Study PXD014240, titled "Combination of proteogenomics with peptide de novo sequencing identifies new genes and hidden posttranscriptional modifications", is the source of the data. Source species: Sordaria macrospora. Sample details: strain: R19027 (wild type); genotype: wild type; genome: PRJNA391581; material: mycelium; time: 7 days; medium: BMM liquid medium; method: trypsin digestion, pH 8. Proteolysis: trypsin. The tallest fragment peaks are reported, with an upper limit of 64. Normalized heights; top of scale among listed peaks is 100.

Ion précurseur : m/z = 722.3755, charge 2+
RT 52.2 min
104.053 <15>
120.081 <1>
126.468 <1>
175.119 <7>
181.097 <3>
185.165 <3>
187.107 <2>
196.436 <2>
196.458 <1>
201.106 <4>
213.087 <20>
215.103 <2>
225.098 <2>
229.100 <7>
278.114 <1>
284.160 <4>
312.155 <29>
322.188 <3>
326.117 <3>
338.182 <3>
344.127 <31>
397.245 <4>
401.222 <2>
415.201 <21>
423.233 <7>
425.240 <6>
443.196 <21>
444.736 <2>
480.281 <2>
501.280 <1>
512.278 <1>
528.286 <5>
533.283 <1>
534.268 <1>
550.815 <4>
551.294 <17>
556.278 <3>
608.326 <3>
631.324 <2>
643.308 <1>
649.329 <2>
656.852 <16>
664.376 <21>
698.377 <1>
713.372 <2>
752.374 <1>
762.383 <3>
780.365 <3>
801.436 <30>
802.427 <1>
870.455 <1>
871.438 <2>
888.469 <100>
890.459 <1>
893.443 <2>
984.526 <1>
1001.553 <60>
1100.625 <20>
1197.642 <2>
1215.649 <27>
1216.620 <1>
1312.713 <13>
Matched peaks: y1 +R at 175.119, y2 +F at 322.188, y3 +T at 423.233, y4 +Q at 551.294, y5 +I at 664.376, y6 +H at 801.436, y6^2 at 401.222, y7 +S at 888.469, y7^2 at 444.736, y8 +I at 1001.553, y8^2 at 501.280, y9 +V at 1100.625, y9^2 at 550.815, y10 +D at 1215.649, y10^2 at 608.326, y11 +P at 1312.713, y11^2 at 656.852, b2 +MP at 229.100, b3 +D at 344.127, b4 +V at 443.196, b5 +I at 556.278, b6 +S at 643.308, b7 +H at 780.365, y4-H2O at 533.283, y4-NH3 at 534.268, y7-H2O at 870.455, y7-NH3 at 871.438, y8-NH3 at 984.526, y10-H2O at 1197.642, b3-H2O at 326.117, a2 at 201.106, a4 at 415.201, a5 at 528.286, a7 at 752.374, parent-H2O^2 at 713.372, DV-CO internal at 187.107, PD internal at 213.087, DV internal at 215.103, SH internal at 225.098, PDV internal at 312.155, ISH internal at 338.182, PDVI internal at 425.240, PDVISH internal at 649.329, Imm-M at 104.053, Imm-F at 120.081
Call: MPDVISHIQTFR [almost certain, 99%]
Mods: none | Formula: C64H102N18O18S | Mass error: +1.7 ppm | Explained intensity: 94% | Bonds covered: 11 of 11 | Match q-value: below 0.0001 | Protein match: Arp2/3 complex 34 kDa subunit (SMACR_00432, A0A8S8ZUI1) | Organism: Sordaria macrospora | Neutral mass: 1442.736 Da | Residues the ladder does not order: none